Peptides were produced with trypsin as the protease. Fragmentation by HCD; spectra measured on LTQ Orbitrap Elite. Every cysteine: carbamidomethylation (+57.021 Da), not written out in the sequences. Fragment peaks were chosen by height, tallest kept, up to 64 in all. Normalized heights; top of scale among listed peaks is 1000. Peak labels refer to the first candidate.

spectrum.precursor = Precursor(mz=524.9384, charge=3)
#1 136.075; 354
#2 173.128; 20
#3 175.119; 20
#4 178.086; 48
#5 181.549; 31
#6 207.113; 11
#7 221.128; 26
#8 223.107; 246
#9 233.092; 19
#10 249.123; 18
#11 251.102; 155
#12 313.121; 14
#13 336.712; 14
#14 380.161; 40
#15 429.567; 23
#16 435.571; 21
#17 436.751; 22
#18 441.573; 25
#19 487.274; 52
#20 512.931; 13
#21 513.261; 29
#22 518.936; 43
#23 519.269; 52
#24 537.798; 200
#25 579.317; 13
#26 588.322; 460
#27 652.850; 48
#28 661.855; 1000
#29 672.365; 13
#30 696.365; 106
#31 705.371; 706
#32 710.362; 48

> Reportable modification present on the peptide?
Nope.

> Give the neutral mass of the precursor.
1571.793 Da, which is the difference m/z − 1.00728 multiplied by 3.

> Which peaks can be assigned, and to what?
{"y1 +R": 175.119, "y5++": 336.712, "y7++ +AE": 436.751, "y8++ +T": 487.274, "y9++ +T": 537.798, "y10++ +T": 588.322, "y11++ +F": 661.855, "y11+++": 441.573, "y12++ +S": 705.371, "b2 +YS": 251.102, "y10-H2O++": 579.317, "y11-H2O++": 652.850, "y12-H2O++": 696.365, "b2-H2O": 233.092, "b3-H2O": 380.161, "a2": 223.107, "precursor-H2O+++": 518.936, "internal FT-CO": 221.128, "internal FT": 249.123, "Imm-Y": 136.075, "precursor-H2O+++ isotope": 519.269}

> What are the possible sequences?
{"YSFTTTAEREIVR": "secure, 99%"}